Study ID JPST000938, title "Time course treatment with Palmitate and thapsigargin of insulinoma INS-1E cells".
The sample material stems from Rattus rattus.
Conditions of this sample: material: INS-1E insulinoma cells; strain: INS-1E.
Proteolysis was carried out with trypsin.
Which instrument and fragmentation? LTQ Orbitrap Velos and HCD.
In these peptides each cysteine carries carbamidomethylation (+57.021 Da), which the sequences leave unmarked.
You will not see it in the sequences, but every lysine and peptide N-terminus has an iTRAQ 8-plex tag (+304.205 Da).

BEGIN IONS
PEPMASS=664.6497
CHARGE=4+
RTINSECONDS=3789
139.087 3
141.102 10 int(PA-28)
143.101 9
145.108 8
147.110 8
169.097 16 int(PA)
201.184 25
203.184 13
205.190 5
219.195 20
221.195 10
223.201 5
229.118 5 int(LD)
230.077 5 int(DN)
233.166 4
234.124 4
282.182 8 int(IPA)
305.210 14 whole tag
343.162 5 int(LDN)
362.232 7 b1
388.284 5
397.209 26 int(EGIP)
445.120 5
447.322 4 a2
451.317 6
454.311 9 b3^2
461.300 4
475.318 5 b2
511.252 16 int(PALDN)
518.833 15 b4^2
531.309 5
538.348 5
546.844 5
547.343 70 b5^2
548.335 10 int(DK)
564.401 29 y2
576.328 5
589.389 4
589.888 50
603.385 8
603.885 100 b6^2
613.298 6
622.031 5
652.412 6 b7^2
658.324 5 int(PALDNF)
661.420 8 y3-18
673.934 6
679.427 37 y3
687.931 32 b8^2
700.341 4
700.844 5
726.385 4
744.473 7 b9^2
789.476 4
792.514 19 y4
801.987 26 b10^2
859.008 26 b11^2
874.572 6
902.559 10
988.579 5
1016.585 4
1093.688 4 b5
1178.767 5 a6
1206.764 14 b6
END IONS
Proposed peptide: GLKEGIPALDNFLDKL
Estimated confidence: 0.99
Chemical formula: C101[13C]21H203N28[15N]3O33
Calculated mass: 2654.5775 Da
Precursor mass error: -2.9 ppm
Share of listed intensity explained: 66%
Bond coverage: 14 of 15
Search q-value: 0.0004
Stretches of unproven order: K15-L16